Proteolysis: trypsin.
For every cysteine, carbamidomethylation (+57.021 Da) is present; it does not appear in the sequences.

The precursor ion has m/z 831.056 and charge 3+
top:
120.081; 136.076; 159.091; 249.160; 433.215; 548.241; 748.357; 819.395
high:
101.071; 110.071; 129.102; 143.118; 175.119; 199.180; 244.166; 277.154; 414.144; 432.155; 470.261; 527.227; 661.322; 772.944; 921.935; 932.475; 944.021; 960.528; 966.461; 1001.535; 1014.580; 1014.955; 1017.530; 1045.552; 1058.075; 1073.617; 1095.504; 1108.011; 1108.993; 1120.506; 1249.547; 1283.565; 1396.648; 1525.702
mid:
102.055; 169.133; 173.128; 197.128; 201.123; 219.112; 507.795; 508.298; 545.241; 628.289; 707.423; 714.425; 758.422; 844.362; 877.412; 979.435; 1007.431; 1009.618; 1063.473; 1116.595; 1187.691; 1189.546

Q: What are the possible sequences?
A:
1. IYWADAREDYIEFASLDGSNR [0.99]

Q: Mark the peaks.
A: 102.06 immonium E; 120.08 immonium F; 136.08 immonium Y; 159.09 immonium W; 173.13 internal SL-CO; 175.12 y1; 201.12 internal SL; 219.11 internal FA; 249.16 a2; 277.15 b2; 433.22 y4; 548.24 y5; 661.32 y6; 748.36 y7; 819.40 y8; 877.41 y15-H2O++; 921.94 y16++; 966.46 y9; 979.44 y17++; 1014.96 y18++; 1095.50 y10; 1108.01 y19++; 1120.51 b9; 1189.55 y20++; 1283.57 b10; 1396.65 b11; 1525.70 b12

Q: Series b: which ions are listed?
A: b2, b9, b10, b11 and b12.

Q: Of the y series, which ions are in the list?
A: y1, y4, y5, y6, y7, y8, y9, y10, y16, y17, y18, y19 and y20.

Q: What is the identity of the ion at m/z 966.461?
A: That's y9 at m/z 966.461, in other words the last 9 residues (FASLDGSNR), charge 1+.

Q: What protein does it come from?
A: Prolow-density lipoprotein receptor-related protein 1 (Lrp1, Q91ZX7), residues 3204 to 3224.